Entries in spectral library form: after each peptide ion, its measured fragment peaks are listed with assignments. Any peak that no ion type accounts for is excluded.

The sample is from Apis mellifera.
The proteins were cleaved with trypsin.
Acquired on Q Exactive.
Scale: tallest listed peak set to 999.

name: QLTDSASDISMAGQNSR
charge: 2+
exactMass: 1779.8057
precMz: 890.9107
mz: [129.07,175.12,214.15,217.08,224.14,225.12,242.15,326.17,376.19,440.21,441.20,458.22,527.25,528.23,544.24,561.27,632.31,763.35,800.34,850.38,963.47,1078.50,1165.52,1236.56,1323.60,1438.62,1521.66,1539.67]
relInt: [85,107,324,78,105,107,217,115,67,116,100,72,75,86,76,318,330,220,61,999,591,325,849,307,376,272,50,463]
label: ["internal AG","y1","a2","internal TD","b2-H2O","b2-NH3","b2","b3-NH3","y3","b4-H2O","b4-NH3","b4","b5-H2O","b5-NH3","y5-NH3","y5","y6","y7","b8-H2O","y8","y9","y10","y11","y12","y13","y14","y15-H2O","y15"]
Confidence: high, 99%

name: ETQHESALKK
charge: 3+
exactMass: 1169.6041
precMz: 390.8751
mz: [110.07,129.10,130.09,147.11,213.09,257.20,275.21,388.29,406.73,425.18,459.33,478.20,546.36,607.24,675.40,694.28,812.45,923.49]
relInt: [404,999,308,254,70,68,170,36,38,44,78,70,73,88,88,51,28,151]
label: ["imm H","y1-H2O","y1-NH3","y1","b2-H2O","y2-H2O","y2","y3","y7 2+","internal HESA","y4","b4-H2O","y5","b5-H2O","y6","b6-H2O","y7","y8-NH3"]
Confidence: high, 99%

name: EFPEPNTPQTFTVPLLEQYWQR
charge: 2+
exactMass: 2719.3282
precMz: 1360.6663
mz: [120.08,136.08,175.12,211.14,212.10,226.12,227.10,249.12,277.12,295.14,309.16,313.15,327.16,356.15,410.20,489.25,538.26,539.25,652.33,780.37,815.36,909.41,1022.50,1232.64,1331.68,1432.77,1579.80,1680.85,1681.83]
relInt: [19,13,20,14,98,50,97,14,18,59,46,94,13,18,17,54,19,21,30,79,18,76,28,999,77,125,78,87,29]
label: ["imm F","imm Y","y1","internal PL","internal PN","internal PQ","internal PE","a2","b2","internal PNT-H2O","internal TPQ-H2O","internal PNT","internal TPQ","b3-H2O","internal PNTP","y3","internal PNTPQ","internal PEPNT","y4","y5","b7","y6","y7","y9","y10","y11","y12","y13","b15-NH3"]
Confidence: high, 99%

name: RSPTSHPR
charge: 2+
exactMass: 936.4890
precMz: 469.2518
mz: [110.07,112.09,157.11,158.09,175.12,244.14,255.15,272.17,460.24,460.74,529.27,638.33,666.33,694.36,763.39,781.40,937.49]
relInt: [142,40,59,20,92,12,106,42,43,134,27,84,165,144,25,154,999]
label: ["imm H","imm R-NH3","y1-H2O","y1-NH3","y1","b2","y2-NH3","y2","p-H2O 2+","p-NH3 2+","b5","a6","b6","y6","b7","y7","p"]
Confidence: high, 99%